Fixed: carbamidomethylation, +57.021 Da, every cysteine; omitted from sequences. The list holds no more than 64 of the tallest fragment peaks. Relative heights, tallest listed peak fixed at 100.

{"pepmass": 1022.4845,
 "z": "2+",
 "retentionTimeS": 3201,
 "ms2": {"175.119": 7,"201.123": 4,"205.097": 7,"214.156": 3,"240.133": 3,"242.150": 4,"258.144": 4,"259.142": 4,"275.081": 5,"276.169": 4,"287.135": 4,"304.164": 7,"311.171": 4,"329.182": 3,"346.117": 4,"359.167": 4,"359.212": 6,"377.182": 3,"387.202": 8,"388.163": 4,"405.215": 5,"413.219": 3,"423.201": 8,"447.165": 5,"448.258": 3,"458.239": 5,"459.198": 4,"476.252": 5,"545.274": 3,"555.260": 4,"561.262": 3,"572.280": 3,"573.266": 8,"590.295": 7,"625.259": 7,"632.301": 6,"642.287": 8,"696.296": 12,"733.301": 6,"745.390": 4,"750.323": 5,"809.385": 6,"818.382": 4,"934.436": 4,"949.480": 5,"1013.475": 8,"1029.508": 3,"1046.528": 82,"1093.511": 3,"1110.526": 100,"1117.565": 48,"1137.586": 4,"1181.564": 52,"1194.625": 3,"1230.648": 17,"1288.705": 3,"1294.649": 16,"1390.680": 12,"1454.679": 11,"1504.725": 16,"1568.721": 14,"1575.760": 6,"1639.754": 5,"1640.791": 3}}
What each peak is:
175.119 y1
201.123 int. VT
205.097 b2
240.133 int. GVT-H2O
258.144 int. GVT
259.142 y2-NH3
275.081 int. NC
276.169 y2
287.135 int. TAN
304.164 b3
329.182 int. GVTA
346.117 int. ANC
387.202 b4-H2O
388.163 int. NCI
405.215 b4
423.201 y3
447.165 int. TANC
448.258 a5
458.239 b5-H2O
476.252 b5
561.262 y5-CH4SO
572.280 b6-H2O
573.266 b6-NH3
590.295 b6
625.259 y5
632.301 y6-CH4SO
696.296 y6
733.301 b7-NH3
745.390 y7-CH4SO
750.323 b7
809.385 y7
934.436 b9
949.480 y9-CH4SO
1013.475 y9
1046.528 y10-CH4SO
1093.511 y10-NH3
1110.526 y10
1117.565 y11-CH4SO
1181.564 y11
1230.648 y12-CH4SO
1294.649 y12
1390.680 y13-CH4SO
1454.679 y13
1504.725 y14-CH4SO
1568.721 y14
1575.760 y15-CH4SO
1639.754 y15
Best candidate: FGVTANCIAPGFIASDM[Oxidation]TR (0.99)
Monoisotopic mass: 2042.9554 Da
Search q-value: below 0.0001
Protein: Short chain dehydrogenase (FRAAL3460, Q0RK55)
Measured neutral mass: 2042.954 Da

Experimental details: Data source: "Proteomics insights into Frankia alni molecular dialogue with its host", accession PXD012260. Biological source: Frankia alni ACN14a. Proteolysis: trypsin. The instrument in this experiment was Q Exactive.